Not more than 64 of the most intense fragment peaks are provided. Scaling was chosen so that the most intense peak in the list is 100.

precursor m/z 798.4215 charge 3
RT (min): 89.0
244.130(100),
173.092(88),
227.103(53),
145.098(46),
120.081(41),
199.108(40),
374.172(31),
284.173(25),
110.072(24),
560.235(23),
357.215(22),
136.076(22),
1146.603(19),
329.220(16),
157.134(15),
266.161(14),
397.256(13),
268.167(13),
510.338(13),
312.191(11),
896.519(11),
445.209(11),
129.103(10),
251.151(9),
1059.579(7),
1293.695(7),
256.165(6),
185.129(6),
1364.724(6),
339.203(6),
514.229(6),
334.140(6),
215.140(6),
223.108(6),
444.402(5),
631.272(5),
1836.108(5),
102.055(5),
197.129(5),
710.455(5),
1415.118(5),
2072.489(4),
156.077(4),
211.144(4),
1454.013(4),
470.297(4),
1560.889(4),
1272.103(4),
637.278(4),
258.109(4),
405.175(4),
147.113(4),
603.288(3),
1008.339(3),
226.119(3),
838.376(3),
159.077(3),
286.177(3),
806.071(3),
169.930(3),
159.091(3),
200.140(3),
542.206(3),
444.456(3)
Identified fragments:
y1 147.113
y2 284.173
y3 397.256
y4 510.338
y6 710.455
y8 896.519
y9 1059.579
y10 1146.603
y11 1293.695
y12 1364.724
b2 173.092
b3 244.130
b4 357.215
b5 470.297
y1-H2O 129.103
y2-H2O 266.161
b3-H2O 226.119
b4-H2O 339.203
a2 145.098
a4 329.220
internal AL-CO 157.134
internal AL 185.129
internal PE-CO 199.108
internal LP 211.144
internal PE 227.103
internal LH 251.151
internal AAL 256.165
internal ADA 258.109
internal FAD 334.140
internal PEF 374.172
internal FADA 405.175
internal PEFA 445.209
internal PEFAD 560.235
internal PEFADA 631.272
imm E 102.055
imm H 110.072
imm F 120.081
imm Y 136.076
Peptide call: TAALLPEFADAFSYADTVILHK
Posterior probability: 0.99
Modifications: none
Chemical formula: C112H169N25O33
Precursor mass error: +4.7 ppm
Backbone bonds with an ion: 14 of 21
Protein match: UDP-N-acetylmuramate--L-alanine ligase (murC, A0AA87TF50)
Position in protein: 414-435
Precursor neutral mass: 2392.243 Da

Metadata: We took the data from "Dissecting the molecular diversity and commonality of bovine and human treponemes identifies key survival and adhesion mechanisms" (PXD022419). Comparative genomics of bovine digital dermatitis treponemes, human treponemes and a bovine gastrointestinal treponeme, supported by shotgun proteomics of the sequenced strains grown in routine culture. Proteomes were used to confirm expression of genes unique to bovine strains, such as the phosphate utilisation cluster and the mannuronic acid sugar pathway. Recorded for this sample: material: cell pellet. Digestion of the proteins employed trypsin. The spectra were recorded on Q Exactive.